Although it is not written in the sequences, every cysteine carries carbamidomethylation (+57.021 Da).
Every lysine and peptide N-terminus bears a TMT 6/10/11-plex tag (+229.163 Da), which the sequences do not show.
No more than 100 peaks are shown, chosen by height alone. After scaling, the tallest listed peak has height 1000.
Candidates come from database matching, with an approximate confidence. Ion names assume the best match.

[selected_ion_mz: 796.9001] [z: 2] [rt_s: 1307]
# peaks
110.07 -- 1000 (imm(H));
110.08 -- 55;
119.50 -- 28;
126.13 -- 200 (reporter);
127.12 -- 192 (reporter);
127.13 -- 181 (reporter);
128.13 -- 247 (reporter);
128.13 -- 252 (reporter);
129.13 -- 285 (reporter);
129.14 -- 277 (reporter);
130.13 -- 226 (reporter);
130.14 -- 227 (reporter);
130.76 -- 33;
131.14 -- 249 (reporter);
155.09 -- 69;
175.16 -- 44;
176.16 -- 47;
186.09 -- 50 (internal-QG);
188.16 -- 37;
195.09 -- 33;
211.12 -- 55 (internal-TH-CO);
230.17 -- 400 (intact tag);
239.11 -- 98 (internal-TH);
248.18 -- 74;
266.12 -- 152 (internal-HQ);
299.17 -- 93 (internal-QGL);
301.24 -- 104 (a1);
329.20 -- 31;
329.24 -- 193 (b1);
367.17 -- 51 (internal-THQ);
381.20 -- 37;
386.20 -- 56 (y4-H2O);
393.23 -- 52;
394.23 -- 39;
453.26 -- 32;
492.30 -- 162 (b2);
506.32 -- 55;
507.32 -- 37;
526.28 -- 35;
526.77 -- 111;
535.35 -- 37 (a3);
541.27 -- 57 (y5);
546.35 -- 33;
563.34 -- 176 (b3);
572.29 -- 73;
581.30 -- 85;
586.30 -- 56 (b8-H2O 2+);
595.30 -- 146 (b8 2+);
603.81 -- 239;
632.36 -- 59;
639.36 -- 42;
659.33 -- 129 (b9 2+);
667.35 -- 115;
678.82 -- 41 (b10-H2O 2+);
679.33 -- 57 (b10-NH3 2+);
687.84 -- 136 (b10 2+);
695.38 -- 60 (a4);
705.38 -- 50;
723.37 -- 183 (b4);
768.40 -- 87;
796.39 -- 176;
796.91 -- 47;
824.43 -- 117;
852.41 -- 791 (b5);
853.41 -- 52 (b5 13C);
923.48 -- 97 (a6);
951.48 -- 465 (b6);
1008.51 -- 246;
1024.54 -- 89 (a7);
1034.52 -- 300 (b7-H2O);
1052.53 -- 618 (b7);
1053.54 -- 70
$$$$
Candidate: VYACEVTHQGLS [0.99]
Formula: C66[13C]4H110N17[15N]O22S | Calculated mass: 1591.7867 Da | Precursor error: -0.7 ppm | Share of listed intensity explained: 78% | Specificity: one end was not made by the enzyme

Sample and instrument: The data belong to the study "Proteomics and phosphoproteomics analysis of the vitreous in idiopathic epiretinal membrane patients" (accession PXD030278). Sampled organism(s): Homo sapiens. The sample: material: vitreous humor. The sample was digested using trypsin. Mass spectrometer Orbitrap Exploris 480, fragmentation HCD.